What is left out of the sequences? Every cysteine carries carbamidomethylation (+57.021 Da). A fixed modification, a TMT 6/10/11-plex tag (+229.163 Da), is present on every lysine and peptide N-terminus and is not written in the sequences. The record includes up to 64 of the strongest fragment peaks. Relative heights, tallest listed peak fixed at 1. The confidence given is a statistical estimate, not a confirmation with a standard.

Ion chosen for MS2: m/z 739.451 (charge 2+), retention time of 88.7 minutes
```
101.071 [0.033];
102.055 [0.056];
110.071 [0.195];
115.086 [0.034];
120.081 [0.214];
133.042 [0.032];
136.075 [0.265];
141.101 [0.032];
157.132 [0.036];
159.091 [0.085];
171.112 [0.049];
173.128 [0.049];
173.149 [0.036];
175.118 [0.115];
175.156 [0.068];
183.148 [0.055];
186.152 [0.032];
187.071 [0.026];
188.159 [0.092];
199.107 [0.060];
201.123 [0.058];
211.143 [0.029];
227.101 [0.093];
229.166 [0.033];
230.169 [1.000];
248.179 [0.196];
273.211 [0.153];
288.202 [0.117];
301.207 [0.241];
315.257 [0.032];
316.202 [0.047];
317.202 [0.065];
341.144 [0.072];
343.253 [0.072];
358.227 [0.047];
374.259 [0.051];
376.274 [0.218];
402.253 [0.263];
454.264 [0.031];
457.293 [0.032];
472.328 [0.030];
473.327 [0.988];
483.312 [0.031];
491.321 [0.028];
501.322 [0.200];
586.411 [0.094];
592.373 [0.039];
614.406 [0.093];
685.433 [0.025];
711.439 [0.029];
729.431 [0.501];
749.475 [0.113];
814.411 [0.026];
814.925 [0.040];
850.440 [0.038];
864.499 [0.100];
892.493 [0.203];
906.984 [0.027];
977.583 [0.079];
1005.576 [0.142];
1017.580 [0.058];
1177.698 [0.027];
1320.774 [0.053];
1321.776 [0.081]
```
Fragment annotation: 376.274 [y1]; 473.327 [y2]; 586.411 [y3]; 749.475 [y4]; 864.499 [y5]; 977.583 [y6]; 1177.698 [y8]; 301.207 [b1]; 402.253 [b2]; 501.322 [b3]; 614.406 [b4]; 729.431 [b5]; 892.493 [b6]; 1005.576 [b7]; 483.312 [b3-H2O]; 273.211 [a1]; 374.259 [a2]; 173.128 [internal TV-CO]; 183.148 [internal LP-CO]; 201.123 [internal TV]; 211.143 [internal LP]; 136.075 [immonium Y]; 230.169 [intact tag]
Top hit: ATVLN(+0.98)YLPK - very high
PTMs: deamidation on N5
Bonds covered: 8 of 8
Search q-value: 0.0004
From protein: Alpha-2-macroglobulin (A2M, Q7SIH1)
Protein positions: 814-822
Protein's organism: Bos taurus

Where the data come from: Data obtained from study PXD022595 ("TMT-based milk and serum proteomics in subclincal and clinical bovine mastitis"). Source organism: Bos taurus. Experimental condition: material: serum. Proteolytic enzyme: trypsin. The experiment used Q Exactive as its mass spectrometer.